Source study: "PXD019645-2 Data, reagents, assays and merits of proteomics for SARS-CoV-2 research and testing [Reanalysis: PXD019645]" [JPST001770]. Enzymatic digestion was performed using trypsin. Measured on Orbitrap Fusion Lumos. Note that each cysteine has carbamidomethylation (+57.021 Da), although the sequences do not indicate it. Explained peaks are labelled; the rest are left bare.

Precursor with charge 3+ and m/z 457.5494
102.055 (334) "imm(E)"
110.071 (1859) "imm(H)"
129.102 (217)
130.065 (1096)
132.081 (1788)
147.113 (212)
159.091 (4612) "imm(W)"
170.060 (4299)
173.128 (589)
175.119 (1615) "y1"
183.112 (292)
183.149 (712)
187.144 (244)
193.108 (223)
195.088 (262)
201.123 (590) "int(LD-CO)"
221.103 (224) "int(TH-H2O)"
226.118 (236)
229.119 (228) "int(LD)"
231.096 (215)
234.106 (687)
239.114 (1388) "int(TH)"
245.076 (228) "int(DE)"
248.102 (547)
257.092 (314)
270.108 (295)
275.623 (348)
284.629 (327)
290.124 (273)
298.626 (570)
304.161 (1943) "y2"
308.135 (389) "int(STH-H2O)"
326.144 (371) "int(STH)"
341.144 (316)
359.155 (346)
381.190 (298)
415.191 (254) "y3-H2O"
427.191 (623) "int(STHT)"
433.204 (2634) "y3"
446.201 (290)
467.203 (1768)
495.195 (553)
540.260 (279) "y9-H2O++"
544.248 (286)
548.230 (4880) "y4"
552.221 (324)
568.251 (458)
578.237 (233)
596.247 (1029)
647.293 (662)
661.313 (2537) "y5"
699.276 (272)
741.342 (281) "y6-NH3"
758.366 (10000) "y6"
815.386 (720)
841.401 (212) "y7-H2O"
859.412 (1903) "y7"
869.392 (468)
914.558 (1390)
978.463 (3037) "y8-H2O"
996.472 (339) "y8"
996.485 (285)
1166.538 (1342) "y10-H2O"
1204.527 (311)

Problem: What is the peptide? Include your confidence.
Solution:
- WSTHTPLDEER	99%

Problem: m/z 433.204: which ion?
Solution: The peak at m/z 433.204 comes from y3, that is, the last 3 residues (EER), charge 1+.